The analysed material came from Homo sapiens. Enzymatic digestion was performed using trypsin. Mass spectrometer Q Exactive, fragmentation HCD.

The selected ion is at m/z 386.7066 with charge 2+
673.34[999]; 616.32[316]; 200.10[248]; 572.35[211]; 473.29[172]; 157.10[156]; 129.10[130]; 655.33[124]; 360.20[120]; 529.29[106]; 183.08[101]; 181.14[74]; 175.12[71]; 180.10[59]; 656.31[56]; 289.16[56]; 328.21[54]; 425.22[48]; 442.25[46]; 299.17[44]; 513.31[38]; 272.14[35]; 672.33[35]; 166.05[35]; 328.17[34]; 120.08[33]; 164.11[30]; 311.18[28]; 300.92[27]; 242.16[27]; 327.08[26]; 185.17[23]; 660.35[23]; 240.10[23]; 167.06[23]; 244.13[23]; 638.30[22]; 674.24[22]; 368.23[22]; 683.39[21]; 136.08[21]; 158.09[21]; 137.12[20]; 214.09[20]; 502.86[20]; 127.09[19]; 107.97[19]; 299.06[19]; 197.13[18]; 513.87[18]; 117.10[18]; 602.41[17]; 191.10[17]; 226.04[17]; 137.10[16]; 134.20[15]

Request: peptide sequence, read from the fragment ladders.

The precursor at m/z 386.7066 with charge 2+ has a neutral mass of 771.399 Da.

y series from the C-terminal end, starting value H2O + H+ (19.018):
y1 181.14: +162.12 = R(+6.02)
y2 328.21: +147.07 = F
y3 442.25: +114.04 = N
y4 529.29: +87.04 = S
y5 616.32: +87.03 = S
y6 673.34: +57.02 = G
Whole peptide (MH+) minus the last y ion: 99.07 = V

b ladder as read from the N-terminus, with a proton (1.007) as the base:
b ion 157.10: +156.09 = a mass that would fit R, or G + V
b ion 244.13: +87.03 = S

So the match is VGSSNFR(+6), and its mass works out to 771.397 Da.

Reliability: 0.99
Assignments: {"immonium F": 120.08, "a2": 129.10, "b2": 157.10, "y1-NH3": 164.11, "y1": 181.14, "b3": 244.13, "y2-NH3": 311.18, "y6-H2O(2+)": 328.17, "y2": 328.21, "y3-NH3": 425.22, "y3": 442.25, "y4": 529.29, "y5": 616.32, "y6-H2O": 655.33, "y6-NH3": 656.31, "y6": 673.34}